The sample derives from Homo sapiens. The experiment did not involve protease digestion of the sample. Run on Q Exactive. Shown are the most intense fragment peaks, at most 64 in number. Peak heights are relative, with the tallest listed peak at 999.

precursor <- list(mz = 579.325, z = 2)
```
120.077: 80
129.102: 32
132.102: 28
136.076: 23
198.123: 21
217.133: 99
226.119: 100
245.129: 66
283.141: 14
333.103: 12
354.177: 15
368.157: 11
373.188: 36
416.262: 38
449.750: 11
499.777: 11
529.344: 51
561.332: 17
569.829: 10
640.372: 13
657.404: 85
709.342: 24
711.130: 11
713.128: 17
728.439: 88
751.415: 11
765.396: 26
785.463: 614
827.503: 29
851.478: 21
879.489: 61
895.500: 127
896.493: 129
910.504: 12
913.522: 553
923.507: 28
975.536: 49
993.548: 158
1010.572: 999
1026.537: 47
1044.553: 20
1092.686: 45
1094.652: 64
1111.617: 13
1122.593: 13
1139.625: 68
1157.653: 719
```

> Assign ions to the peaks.
y1 132.102, y4 416.262, y5 529.344, y6 657.404, y7 728.439, y8 785.463, y9 913.522, y10 1010.572, b2 245.129, b3 373.188, b8²⁺ 449.750, b10 1026.537, y6-NH3 640.372, y9-NH3 896.493, y10-NH3 993.548, a2 217.133, int(PQ-CO) 198.123, int(PQ) 226.119, int(PQG) 283.141, int(PQGA) 354.177

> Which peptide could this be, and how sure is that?
- FPQGAQLRGAL, probability 0.99